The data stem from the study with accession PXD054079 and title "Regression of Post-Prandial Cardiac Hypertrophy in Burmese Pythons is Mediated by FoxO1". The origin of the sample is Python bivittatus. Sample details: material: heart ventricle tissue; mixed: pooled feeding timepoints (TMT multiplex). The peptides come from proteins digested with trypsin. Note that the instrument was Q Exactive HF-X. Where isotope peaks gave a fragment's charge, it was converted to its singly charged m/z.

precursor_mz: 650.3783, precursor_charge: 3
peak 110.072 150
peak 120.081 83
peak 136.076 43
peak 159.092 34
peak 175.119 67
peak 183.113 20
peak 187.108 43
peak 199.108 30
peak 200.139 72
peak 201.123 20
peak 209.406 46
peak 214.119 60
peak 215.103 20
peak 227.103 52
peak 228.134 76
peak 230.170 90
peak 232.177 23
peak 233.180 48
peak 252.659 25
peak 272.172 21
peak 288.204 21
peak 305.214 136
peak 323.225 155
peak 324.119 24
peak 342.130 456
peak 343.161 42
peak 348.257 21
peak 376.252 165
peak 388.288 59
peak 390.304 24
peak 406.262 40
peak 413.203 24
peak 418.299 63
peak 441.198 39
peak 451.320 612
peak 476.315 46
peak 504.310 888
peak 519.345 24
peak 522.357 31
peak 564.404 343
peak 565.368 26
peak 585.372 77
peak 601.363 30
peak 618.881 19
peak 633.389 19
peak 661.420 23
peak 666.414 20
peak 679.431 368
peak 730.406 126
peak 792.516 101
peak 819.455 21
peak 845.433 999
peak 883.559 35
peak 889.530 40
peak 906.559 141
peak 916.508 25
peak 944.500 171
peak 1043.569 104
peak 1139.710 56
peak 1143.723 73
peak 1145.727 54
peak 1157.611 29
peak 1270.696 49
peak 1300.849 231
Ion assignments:
| m/z | ion |
|---|---|
| 845.433 | b5 |
| 504.310 | b2 |
| 451.320 | y1 |
| 342.130 | internal-PED |
| 679.431 | y3 |
| 564.404 | y2 |
| 944.500 | b6 |
| 376.252 | b1 |
| 906.559 | y5 |
| 305.214 | intact tag |
| 730.406 | b4 |
| 1043.569 | b7 |
| 792.516 | y4 |
| 228.134 | internal-NL |
| 200.139 | internal-NL-CO |
| 214.119 | internal-VN |
| 227.103 | internal-PE |
| 1270.696 | b9 |
| 476.315 | a2 |
| 187.108 | internal-DV-CO |
| 343.161 | internal-NLD |
| 889.530 | y5-NH3 |
| 441.198 | internal-PEDV |
| 601.363 | b3 |
| 199.108 | internal-PE-CO |
| 1157.611 | b8 |
| 916.508 | a6 |
| 324.119 | internal-PED-H2O |
| 661.420 | y3-H2O |
| 348.257 | a1 |
| 215.103 | internal-DV |
Top hit: (tmtpro)-AQPEDVVNLDLK(tmtpro)
Posterior probability: 0.99
Modified residues: a TMTpro tag on the N-terminus and a TMTpro tag on K12
Chemical formula: C74[13C]14H147N17[15N]4O27
Calculated mass: 1948.1126 Da
Precursor error: +0.2 ppm
Matched intensity: 75%
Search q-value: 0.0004
Protein's organism: Python bivittatus
Neutral mass: 1948.113 Da